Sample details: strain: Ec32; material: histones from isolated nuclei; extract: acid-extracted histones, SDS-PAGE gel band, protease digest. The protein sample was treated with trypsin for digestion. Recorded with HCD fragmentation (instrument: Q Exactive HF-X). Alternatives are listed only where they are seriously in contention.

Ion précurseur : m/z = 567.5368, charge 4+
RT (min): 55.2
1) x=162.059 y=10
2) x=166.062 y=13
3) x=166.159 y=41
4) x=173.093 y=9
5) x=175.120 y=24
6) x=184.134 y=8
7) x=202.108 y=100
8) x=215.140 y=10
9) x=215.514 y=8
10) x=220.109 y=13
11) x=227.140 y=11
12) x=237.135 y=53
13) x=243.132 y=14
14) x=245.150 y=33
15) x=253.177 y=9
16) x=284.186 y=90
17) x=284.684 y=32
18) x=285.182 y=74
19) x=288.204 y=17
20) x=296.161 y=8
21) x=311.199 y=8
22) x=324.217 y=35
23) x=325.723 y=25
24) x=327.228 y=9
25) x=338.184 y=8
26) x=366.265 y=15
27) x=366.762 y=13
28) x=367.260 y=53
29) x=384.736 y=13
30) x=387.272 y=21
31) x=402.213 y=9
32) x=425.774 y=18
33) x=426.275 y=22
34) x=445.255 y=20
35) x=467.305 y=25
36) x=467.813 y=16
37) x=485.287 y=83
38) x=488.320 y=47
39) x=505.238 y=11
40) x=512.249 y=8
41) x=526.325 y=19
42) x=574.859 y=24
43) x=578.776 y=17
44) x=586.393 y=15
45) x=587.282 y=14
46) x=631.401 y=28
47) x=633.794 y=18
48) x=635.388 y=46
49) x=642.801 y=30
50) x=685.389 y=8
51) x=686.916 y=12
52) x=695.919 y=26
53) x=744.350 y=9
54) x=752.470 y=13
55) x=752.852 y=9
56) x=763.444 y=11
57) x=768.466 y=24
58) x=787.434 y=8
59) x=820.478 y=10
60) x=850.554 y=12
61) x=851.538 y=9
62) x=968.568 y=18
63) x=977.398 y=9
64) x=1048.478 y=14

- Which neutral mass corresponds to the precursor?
  A neutral mass of 2266.118 Da follows from (m/z − 1.00728) × 4.

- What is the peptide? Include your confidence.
  * VHTSTDRPDFQYGQFTVIR: 99%

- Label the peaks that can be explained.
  {"175.12": "y1", "237.14": "b2", "288.20": "y2", "338.18": "b3", "387.27": "y3", "488.32": "y4", "505.24": "b9++", "578.78": "b10++", "633.79": "b11-H2O++", "635.39": "y5", "642.80": "b11++", "752.85": "b13++", "763.44": "y6", "820.48": "y7"}

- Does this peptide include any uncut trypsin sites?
  Count: 0.

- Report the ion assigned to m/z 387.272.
  m/z 387.272: y3, the last 3 residues (VIR), charge 1+.

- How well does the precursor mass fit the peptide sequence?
  Calc. m/z 567.5355, error +2.2 ppm.

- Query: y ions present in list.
  y1, y2, y3, y4, y5, y6 and y7.